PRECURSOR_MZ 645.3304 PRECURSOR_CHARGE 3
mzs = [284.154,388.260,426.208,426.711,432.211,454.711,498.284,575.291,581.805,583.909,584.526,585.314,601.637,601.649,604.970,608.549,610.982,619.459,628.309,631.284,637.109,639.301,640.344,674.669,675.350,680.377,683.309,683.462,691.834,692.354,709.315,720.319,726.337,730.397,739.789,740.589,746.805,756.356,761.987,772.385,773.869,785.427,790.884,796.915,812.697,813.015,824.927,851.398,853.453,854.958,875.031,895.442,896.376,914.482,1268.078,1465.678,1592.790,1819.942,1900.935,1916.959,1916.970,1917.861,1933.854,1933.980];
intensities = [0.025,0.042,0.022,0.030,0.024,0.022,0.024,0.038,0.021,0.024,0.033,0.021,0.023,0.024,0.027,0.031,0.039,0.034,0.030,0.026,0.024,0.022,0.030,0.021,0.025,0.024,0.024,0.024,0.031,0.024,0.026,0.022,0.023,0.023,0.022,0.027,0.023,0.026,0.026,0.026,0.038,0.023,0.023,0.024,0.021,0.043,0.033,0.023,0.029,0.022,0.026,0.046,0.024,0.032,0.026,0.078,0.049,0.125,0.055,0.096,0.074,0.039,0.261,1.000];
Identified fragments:
388.260 y3
785.427 y6
675.350 y11²⁺
1592.790 y13
796.915 y13²⁺
853.453 y14²⁺
1819.942 y15
585.314 b5
851.398 b7
426.208 b7²⁺
454.711 b8²⁺
575.291 b10²⁺
773.869 b13²⁺
284.154 b5-H2O²⁺
691.834 b12-NH3²⁺
1933.980 prec
Best match: NNLKDEHGLQSYFIQK
Certainty: 99%
Could also be: none in contention
Error: -0.0 ppm
Explained intensity: 47%
Bonds covered: 8 of 15
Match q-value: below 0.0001
Measured neutral mass: 1932.969 Da
Order not shown by the fragments: K4-D5, E6-H7, L9-Q10, S11-F13, I14-K16

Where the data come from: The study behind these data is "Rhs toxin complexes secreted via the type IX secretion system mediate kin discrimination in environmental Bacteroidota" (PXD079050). Sample from Chryseobacterium nematophagum. The sample: material: culture supernatant (secreted proteins); time: overnight culture; extract: TCA precipitation. The digestion used trypsin. These spectra were measured on timsTOF HT.